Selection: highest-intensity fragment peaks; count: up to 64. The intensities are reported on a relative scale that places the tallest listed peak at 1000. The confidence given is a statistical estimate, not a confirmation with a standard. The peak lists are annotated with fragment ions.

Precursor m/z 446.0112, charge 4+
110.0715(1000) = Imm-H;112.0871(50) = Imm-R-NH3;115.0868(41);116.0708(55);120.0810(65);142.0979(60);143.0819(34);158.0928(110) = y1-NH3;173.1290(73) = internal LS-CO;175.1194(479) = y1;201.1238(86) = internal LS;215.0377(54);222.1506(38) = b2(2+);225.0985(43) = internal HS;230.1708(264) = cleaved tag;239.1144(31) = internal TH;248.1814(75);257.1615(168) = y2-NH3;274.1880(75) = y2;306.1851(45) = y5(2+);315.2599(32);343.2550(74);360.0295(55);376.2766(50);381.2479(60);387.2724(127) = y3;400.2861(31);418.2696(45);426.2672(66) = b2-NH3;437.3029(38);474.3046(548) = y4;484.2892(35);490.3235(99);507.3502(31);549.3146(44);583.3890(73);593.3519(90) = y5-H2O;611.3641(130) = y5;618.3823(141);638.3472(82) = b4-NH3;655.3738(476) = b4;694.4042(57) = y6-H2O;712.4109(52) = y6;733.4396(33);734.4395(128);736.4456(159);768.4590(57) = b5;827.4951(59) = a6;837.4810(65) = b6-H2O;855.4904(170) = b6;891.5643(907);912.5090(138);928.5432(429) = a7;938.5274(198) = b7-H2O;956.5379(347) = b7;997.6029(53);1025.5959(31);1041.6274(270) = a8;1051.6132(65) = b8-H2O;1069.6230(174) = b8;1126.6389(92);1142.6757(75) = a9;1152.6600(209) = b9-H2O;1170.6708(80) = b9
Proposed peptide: [+229.1629]-GRPDLSTLTHSIVR
Assignment confidence: very high
Mods: a TMT 6/10/11-plex tag on the N-terminus | Precursor mass error: -0.1 ppm | Backbone bonds with an ion: 11 of 13 | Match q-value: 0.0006 | Organism: Homo sapiens | Neutral mass: 1780.016 Da

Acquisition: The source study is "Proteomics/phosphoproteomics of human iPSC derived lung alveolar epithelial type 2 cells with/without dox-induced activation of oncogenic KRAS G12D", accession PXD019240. Source species: Homo sapiens. Sample conditions: strain: iPSC line with NKX2-1 GFP and SFTPC tdTomato reporters; material: iPSC-derived alveolar epithelial type 2 cells; genotype: doxycycline-inducible KRAS G12D in AAVS1; extract: whole proteome; tmt mix: doxycycline vs vehicle. Protease for the digest: trypsin. Data acquired on Q Exactive HF-X. Processing: isotope clusters collapsed and converted to charge 1; other peaks left as measured.